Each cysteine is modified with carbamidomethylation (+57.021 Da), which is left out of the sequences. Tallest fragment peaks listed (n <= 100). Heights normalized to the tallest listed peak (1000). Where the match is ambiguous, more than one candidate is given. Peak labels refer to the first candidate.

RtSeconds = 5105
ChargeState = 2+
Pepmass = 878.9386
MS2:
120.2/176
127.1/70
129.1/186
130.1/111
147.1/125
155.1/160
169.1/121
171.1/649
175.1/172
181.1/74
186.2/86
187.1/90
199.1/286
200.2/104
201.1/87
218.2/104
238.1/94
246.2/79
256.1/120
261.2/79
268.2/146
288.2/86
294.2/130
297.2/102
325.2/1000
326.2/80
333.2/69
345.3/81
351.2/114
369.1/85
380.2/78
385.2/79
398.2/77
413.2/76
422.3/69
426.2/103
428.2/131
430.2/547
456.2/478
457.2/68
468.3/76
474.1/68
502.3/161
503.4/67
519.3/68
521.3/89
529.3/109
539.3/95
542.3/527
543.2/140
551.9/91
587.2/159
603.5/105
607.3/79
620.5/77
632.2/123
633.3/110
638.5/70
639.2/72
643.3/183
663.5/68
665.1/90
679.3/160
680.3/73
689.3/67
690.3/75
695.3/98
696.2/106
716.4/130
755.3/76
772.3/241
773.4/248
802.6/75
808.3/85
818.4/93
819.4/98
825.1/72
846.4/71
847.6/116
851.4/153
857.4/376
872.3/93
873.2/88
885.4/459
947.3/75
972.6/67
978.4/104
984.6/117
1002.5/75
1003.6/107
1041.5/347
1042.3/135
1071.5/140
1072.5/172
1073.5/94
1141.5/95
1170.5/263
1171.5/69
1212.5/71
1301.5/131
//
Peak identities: [(325.2, "b(4)"), (430.2, "y(4)"), (456.2, "b(5)"), (885.4, "y(8)"), (1041.5, "y(10)"), (1170.5, "y(11)"), (773.4, "b(8)"), (772.3, "y(7)"), (643.3, "y(6)"), (175.1, "y(1)"), (155.1, "b(2)"), (587.2, "b(6)"), (268.2, "b(3)"), (1042.3, "y(10) 13C"), (1301.5, "y(12)"), (428.2, "a(5)"), (716.4, "b(7)"), (984.6, "y(9)"), (529.3, "y(5)"), (297.2, "a(4)"), (872.3, "b(9)"), (521.3, "y(10)++"), (246.2, "y(2)"), (413.2, "y(4)-NH3"), (127.1, "a(2)"), (333.2, "y(3)"), (1171.5, "y(11) 13C"), (457.2, "b(5) 13C")]
Possible peptides: {"(+26.02)-AGLGMMEGVLENVPSAR": "highly likely, 90%"}
Modified residues: an acetaldehyde adduct on the N-terminus
Monoisotopic mass: 1755.8648 Da
Error: -1.2 ppm
Backbone bonds with an ion: 15 of 16
Order not shown by the fragments: A1-G2

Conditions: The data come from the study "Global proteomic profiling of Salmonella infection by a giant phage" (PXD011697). Sample source (organism): Salmonella phage SPN3US. Sample conditions: material: cells; medium: M9CA medium with glucose. Proteins were cut into peptides with trypsin. Data acquired on Orbitrap Fusion Lumos. Fragment tolerance: 0.5 m/z.